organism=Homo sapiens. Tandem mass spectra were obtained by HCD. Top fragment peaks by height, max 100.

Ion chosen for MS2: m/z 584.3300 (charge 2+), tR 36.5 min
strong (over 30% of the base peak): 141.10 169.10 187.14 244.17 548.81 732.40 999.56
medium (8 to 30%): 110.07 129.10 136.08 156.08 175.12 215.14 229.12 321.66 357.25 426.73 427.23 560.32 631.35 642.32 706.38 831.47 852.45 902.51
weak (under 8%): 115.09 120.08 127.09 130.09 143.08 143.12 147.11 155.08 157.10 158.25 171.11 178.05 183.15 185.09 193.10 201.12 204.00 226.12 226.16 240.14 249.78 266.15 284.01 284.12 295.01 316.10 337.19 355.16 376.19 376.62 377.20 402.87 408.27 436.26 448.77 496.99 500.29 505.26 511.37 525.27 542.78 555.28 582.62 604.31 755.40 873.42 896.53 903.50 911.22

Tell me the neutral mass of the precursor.
1166.645 Da, calculated as (m/z − 1.00728) × 2.

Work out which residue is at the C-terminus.
That is arginine (R).

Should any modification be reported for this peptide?
No, nothing to report.

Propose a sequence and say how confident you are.
APPAVTAALGGSR 0.99

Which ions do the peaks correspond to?
175.12	y1+
376.19	y4+
560.32	y6+
631.35	y7+
732.40	y8+
831.47	y9+
902.51	y10+
999.56	y11+
500.29	y11++
548.81	y12++
169.10	b2+
266.15	b3+
337.19	b4+
436.26	b5+
141.10	a2+
115.09	int. AA-CO
143.08	int. AA
143.12	int. AV-CO
171.11	int. AV
201.12	int. VT

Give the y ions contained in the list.
y1, y4, y6, y7, y8, y9, y10, y11 and y12.

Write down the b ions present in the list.
b2, b3, b4 and b5.

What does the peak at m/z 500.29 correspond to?
What appears at m/z 500.29 is y11++, namely the last 11 residues (PAVTAALGGSR), charge 2+.

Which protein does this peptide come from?
Bcl-2-binding component 3, isoforms 1/2 (BBC3, Q9BXH1), residues 64 to 76.